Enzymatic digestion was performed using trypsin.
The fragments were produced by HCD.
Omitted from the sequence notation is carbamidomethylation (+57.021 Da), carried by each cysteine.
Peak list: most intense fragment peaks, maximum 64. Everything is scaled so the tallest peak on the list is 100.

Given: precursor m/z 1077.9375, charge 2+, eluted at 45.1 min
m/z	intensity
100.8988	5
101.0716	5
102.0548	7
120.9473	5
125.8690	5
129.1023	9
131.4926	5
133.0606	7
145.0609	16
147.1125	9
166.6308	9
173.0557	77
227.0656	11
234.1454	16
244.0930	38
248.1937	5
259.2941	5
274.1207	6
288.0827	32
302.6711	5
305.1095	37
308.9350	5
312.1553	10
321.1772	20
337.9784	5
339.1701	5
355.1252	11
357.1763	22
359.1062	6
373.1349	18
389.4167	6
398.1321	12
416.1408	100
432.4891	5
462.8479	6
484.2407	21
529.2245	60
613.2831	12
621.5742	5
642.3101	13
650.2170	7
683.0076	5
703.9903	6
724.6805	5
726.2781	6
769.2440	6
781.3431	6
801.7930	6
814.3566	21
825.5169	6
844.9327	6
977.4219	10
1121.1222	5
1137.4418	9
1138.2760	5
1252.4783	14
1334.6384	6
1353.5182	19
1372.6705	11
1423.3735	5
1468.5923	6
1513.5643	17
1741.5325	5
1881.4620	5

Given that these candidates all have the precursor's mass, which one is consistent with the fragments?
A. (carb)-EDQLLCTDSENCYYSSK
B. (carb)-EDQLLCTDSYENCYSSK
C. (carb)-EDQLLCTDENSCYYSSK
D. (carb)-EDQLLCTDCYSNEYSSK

D
b and y ions that find a matching peak: 13 for A, 13 for B, 13 for C and 16 for D.

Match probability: 99%
Marked peaks: 101.0716 [imm Q]; 102.0548 [imm E]; 129.1023 [y(1)-H2O]; 145.0609 [a(1)]; 147.1125 [y(1)]; 173.0557 [b(1)]; 234.1454 [y(2)]; 244.0930 [int DQ]; 274.1207 [int LC]; 288.0827 [b(2)]; 321.1772 [y(3)]; 357.1763 [int DQL]; 398.1321 [b(3)-H2O]; 416.1408 [b(3)]; 484.2407 [y(4)]; 529.2245 [b(4)]; 613.2831 [y(5)]; 642.3101 [b(5)]; 814.3566 [y(7)]; 977.4219 [y(8)]; 1137.4418 [y(9)]; 1252.4783 [y(10)]; 1353.5182 [y(11)]; 1513.5643 [y(12)]